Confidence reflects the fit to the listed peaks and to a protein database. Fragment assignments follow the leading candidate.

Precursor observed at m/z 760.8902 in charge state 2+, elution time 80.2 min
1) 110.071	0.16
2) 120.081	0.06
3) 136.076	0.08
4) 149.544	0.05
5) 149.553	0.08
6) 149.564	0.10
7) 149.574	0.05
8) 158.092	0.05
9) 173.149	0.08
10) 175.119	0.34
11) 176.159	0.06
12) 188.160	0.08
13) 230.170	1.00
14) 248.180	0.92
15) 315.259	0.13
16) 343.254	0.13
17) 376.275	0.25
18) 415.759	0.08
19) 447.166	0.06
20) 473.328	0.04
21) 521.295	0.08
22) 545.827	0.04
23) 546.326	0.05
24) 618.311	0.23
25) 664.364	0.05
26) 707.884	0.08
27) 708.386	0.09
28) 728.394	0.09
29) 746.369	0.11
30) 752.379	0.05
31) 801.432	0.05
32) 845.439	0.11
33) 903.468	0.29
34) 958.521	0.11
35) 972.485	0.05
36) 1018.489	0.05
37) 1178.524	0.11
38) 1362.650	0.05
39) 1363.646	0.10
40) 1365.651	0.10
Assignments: 230.170 cleaved tag, 175.119 y1, 903.468 y7, 618.311 b3, 315.259 a1, 343.254 b1, 958.521 b6, 1178.524 y9, 845.439 b5, 746.369 b4, 447.166 y3-NH3, 158.092 y1-NH3, 1018.489 y8, 752.379 precursor-NH3(2+)
Call: (tmt)-IC(cam)N(deam)QVLVC(cam)ER
P(correct): 99%
Monoisotopic mass: 1519.7690 Da
Error: -2.1 ppm
Backbone bonds with an ion: 7 of 9
Neutral mass: 1519.766 Da
Residues whose order the peaks leave open: V7-E9

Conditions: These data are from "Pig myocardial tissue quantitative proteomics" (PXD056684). Sample source (organism): Sus scrofa domesticus. The sample: strain: Large White; material: myocardial tissue. Proteins were subjected to digestion with trypsin. Instrument = Orbitrap Fusion; fragmentation = HCD.